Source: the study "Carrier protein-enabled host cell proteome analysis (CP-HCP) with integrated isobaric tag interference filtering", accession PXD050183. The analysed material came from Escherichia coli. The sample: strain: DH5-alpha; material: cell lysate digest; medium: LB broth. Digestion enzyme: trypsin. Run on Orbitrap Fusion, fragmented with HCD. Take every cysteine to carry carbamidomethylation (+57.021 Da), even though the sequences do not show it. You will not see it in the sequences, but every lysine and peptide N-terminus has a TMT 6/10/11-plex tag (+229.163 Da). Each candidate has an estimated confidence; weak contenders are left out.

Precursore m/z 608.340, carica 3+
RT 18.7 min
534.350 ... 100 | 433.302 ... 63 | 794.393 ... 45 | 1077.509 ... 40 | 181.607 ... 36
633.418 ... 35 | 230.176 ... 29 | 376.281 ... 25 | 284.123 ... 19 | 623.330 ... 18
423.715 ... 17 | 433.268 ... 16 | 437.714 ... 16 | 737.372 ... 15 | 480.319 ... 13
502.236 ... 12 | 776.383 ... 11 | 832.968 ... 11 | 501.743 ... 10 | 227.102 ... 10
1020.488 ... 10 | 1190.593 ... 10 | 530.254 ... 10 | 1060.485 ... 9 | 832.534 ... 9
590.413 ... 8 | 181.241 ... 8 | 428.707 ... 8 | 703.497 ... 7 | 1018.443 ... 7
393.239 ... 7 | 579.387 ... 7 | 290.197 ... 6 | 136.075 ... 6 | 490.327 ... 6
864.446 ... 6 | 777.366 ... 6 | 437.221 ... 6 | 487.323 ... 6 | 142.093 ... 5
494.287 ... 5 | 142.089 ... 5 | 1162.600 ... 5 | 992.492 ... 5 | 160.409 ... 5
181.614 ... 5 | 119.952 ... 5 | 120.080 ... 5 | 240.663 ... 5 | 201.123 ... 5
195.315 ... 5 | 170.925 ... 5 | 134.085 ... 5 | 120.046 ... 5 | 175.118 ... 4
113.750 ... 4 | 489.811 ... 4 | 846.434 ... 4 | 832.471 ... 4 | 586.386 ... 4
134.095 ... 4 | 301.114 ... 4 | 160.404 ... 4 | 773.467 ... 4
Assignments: 376.281 (y1+), 433.302 (y2+), 534.350 (y3+), 633.418 (y4+), 393.239 (b1+), 494.287 (b2+), 623.330 (b3+), 737.372 (b4+), 794.393 (b5+), 1020.488 (b7+), 1077.509 (b8+), 1190.593 (b9+), 776.383 (b5-H2O+), 777.366 (b5-NH3+), 1060.485 (b8-NH3+), 992.492 (a7+), 1162.600 (a9+), 136.075 (imm Y)
Plausible peptides:
1. YTENGPEGLVTGK [99%]
Mods: only the fixed ones
Intensity explained: 52%
Bonds covered: 11 of 12
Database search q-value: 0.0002
Taxon: Escherichia coli
Neutral mass: 1821.998 Da
Order not fixed by the main ion series: P6-E7